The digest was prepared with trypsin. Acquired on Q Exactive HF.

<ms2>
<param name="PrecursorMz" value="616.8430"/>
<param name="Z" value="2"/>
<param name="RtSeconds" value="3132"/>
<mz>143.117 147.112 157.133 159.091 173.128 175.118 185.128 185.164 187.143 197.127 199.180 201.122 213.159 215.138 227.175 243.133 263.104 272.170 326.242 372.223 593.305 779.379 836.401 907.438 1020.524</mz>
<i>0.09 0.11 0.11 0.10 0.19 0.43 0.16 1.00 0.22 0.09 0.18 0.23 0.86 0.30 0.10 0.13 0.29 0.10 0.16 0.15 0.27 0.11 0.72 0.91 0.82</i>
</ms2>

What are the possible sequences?
1. VIIAGWSAYPR (confidence 95%)

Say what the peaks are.
* 157.133 = int IA-CO
* 159.091 = Imm-W
* 175.118 = y1
* 185.128 = int IA
* 185.164 = a2
* 199.180 = int II-CO
* 213.159 = b2
* 227.175 = int II
* 272.170 = y2
* 326.242 = b3
* 593.305 = y5
* 779.379 = y6
* 836.401 = y7
* 907.438 = y8
* 1020.524 = y9

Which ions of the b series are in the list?
b2 and b3.

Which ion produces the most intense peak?
m/z 185.164 = a2; the first 2 residues (VI), charge 1+, minus CO.

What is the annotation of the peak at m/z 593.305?
What appears at m/z 593.305 is y5, namely the last 5 residues (SAYPR), charge 1+.

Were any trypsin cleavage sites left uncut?
It has none.